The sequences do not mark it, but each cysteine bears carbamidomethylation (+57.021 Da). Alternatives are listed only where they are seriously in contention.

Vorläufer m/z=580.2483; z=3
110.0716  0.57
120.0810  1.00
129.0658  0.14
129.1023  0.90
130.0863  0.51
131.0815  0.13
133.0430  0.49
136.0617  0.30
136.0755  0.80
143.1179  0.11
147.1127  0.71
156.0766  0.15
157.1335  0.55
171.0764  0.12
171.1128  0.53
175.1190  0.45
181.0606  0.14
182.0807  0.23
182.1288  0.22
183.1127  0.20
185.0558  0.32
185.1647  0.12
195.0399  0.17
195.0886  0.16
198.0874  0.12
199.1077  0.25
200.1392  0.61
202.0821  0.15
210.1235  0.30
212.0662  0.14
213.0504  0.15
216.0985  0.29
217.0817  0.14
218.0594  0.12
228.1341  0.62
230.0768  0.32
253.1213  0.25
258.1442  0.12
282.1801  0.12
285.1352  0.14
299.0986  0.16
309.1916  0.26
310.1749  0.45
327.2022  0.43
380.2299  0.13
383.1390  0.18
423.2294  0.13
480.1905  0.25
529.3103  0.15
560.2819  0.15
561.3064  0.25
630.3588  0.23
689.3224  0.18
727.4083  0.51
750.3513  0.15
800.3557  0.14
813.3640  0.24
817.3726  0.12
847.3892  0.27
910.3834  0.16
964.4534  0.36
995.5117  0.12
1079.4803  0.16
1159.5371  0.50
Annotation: y1 +K at 147.1127, y3 +FE at 423.2294, y4 +H at 560.2819, y5 +E at 689.3224, y6 +Q at 817.3726, y7 +F at 964.4534, y8 +D at 1079.4803, b2 +DN at 230.0768, y1-H2O at 129.1023, y1-NH3 at 130.0863, y2-H2O at 258.1442, y6-NH3 at 800.3557, b2-H2O at 212.0662, b2-NH3 at 213.0504, b3-H2O at 299.0986, a2 at 202.0821, imm(H) at 110.0716, imm(F) at 120.0810
ID: DNSQNTDFQEHFEK
Match probability: 99%
Mods: none
Precursor mass error: +0.0 ppm
Bond coverage: 8 of 13
Measured neutral mass: 1737.723 Da

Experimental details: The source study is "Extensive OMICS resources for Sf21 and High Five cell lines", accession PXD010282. Species in the dataset: Spodoptera frugiperda and Trichoplusia ni. The proteins were cleaved with trypsin. The peak lists were processed by MaxQuant, which moves fragments of known charge to their 1+ m/z.